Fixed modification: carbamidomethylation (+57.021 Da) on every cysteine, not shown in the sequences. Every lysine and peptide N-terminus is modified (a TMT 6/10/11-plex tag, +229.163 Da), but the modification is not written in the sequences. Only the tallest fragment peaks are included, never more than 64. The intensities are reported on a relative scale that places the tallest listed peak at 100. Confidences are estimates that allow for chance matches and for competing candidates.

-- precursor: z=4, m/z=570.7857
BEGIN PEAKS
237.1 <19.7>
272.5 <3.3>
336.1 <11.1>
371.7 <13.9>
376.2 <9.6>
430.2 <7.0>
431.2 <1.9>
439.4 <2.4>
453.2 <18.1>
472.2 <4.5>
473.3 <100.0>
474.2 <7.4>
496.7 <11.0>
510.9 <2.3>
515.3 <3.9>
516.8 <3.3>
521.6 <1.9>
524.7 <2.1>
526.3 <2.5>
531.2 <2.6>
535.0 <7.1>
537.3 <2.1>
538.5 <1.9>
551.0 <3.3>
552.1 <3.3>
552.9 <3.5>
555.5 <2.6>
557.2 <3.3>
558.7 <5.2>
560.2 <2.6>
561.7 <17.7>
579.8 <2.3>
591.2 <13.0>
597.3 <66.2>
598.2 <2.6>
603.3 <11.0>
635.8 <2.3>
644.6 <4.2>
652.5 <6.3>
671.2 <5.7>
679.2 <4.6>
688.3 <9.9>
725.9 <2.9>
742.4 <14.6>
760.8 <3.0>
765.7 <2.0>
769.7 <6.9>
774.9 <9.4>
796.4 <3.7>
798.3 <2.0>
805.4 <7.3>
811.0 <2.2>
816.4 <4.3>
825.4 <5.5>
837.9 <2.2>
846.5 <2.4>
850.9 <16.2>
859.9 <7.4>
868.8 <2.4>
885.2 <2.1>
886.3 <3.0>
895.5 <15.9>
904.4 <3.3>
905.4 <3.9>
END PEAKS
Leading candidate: EAIQAYSES(ph)LM(ox)TSAPK, 0.45 or EAIQAYS(ph)ESLM(ox)TSAPK, 0.45 or EAIQAYSESLM(ox)T(ph)SAPK, 0.05
Localization is not certain.
Measured neutral mass: 2279.114 Da
Peak annotations (top candidate): y2+ 473.3 | y2++ 237.1 | b6++ 453.2 | b8++ 561.7 | b14-H2O++ 895.5 | b5+ 742.4 | b5++ 371.7 | b4++ 336.1 | y7++ or b7++ 496.7 | y10++ 688.3 | y1+ 376.2 | b11++ 774.9 | y2+ isotope 474.2 | y12++ 805.4 | b2+ 430.2 | b4+ 671.2 | b6+ 905.4 | a3+ 515.3 | b11-H3PO4++ 725.9 | y8-H3PO4++ 531.2 | b2+ isotope 431.2

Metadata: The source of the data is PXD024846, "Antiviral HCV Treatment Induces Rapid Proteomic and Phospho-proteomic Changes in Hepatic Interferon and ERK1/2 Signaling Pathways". Sample species: Homo sapiens. Recorded for this sample: material: liver biopsy; clinical group: chronic hepatitis C virus infection; treatment: before and after direct-acting antiviral therapy mixed in TMT plex. Run on Orbitrap Fusion. The fragment scans are low resolution (about ±0.5 m/z).